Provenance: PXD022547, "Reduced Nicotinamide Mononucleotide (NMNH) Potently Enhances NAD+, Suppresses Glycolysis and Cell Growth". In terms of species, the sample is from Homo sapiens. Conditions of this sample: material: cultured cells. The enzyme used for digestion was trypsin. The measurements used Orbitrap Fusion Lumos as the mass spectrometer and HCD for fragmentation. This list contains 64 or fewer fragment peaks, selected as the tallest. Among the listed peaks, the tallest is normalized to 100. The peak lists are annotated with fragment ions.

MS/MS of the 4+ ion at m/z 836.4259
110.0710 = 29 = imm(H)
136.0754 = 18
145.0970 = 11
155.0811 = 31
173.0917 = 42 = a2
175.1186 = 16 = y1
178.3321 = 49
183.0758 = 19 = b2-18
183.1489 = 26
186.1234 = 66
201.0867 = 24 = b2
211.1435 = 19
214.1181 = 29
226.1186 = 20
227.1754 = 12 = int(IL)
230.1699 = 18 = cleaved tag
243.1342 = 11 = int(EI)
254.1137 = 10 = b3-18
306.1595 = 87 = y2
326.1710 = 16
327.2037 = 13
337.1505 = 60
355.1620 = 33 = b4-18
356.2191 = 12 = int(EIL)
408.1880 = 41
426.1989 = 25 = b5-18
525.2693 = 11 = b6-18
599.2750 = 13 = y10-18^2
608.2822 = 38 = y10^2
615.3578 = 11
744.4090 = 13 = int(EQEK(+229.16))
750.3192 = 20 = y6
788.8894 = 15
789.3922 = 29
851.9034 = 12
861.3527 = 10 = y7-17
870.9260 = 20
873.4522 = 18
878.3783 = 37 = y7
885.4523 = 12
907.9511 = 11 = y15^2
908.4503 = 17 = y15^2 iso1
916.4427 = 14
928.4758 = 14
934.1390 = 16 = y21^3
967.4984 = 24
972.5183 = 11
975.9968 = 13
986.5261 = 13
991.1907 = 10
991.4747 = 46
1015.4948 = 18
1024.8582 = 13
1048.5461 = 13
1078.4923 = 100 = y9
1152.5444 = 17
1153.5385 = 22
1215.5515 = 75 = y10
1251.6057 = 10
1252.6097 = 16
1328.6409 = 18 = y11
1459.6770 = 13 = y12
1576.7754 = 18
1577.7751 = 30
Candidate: EAATAVEQEK(+229.16)EILLEMIHSIQNSQDMR
Assignment confidence: strong, 90%
PTMs: a TMT 6/10/11-plex tag on K10 | Monoisotopic mass: 3341.6798 Da | Mass error: -1.6 ppm | Matched intensity: 47% | Backbone bonds with an ion: 11 of 26 | From protein: BAG family molecular chaperone regulator 2 (BAG2, O95816) | Residues: 44-70 | Protein's organism: Homo sapiens